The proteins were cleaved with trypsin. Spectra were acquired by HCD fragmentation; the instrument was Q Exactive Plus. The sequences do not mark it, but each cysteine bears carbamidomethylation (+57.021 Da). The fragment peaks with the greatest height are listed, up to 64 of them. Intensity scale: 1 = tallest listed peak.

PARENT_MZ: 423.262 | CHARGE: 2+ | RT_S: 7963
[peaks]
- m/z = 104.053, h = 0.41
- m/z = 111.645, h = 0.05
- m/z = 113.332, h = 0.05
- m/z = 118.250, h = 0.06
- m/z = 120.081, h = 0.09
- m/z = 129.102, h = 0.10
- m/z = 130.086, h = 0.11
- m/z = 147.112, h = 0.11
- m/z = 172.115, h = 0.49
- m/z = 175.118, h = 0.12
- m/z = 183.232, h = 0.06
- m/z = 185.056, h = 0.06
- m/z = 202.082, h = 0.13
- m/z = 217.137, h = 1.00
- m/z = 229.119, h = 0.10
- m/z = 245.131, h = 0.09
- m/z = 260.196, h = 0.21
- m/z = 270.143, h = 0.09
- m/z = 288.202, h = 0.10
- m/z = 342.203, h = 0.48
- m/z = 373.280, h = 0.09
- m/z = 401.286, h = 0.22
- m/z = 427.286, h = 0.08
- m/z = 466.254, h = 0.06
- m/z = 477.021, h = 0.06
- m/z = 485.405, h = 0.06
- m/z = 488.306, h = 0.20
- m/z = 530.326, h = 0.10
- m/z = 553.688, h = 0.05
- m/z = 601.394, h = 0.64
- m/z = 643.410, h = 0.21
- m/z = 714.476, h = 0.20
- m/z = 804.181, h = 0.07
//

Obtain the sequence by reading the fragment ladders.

Precursor m/z 423.262 at 2+ works out to 844.509 Da neutral mass.

Series: y; read from: C-terminus; start: water plus a proton (19.018):
y1 147.112: +128.094 = K
y2 260.196: +113.084 = L/I
y3 373.280: +113.084 = L/I
y4 488.306: +115.026 = D
y5 601.394: +113.088 = L/I
y6 714.476: +113.082 = L/I
Step from the final y ion to the whole peptide (MH+): 131.04 = M

Match = MILDLLK, mass (calc.) = 844.509 Da. The mass differences alone cannot distinguish L from I.

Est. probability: 0.95
Matched peaks:
147.112: y1
260.196: y2
373.280: y3
488.306: y4
601.394: y5
714.476: y6
245.131: b2
129.102: y1-18
130.086: y1-17
217.137: a2
229.119: LD internal
342.203: ILD internal
104.053: imm(M)